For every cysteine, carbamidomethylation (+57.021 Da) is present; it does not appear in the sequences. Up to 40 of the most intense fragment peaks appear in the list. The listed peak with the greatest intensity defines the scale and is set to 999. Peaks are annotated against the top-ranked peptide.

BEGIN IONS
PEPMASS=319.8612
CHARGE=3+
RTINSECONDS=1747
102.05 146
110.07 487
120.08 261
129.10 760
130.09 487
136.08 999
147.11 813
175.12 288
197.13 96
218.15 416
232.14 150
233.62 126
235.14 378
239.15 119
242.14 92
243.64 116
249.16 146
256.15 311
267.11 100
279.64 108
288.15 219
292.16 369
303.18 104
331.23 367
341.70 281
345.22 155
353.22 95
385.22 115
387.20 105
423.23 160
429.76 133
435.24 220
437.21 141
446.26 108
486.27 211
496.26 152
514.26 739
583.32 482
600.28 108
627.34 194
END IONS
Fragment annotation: 147.11 [y(1)], 218.15 [y(2)], 331.23 [y(3)], 429.76 [y(7)++], 385.22 [b(3)], 514.26 [b(4)], 627.34 [b(5)], 129.10 [y(1)-H2O], 130.09 [y(1)-NH3], 239.15 [b(2)-NH3], 120.08 [b(2)-NH3++], 486.27 [a(4)], 102.05 [immonium E]
Rank 1: VREEILAK
Est. probability: 99%
Mods: none
Elemental formula: C42H76N12O13
Calculated monoisotopic mass: 956.5655 Da
Share of listed intensity explained: 44%
Backbone bonds with an ion: 6 of 7
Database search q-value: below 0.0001
Observed mass: 956.562 Da

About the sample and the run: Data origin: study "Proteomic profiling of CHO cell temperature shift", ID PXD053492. Derived from Cricetulus griseus. Sample details: strain: CHO-K1 (monoclonal antibody producing); material: cells; medium: SFM-II; treatment: temperature shift to 31 °C. Digestion: trypsin. Run on Orbitrap Eclipse, fragmented with HCD.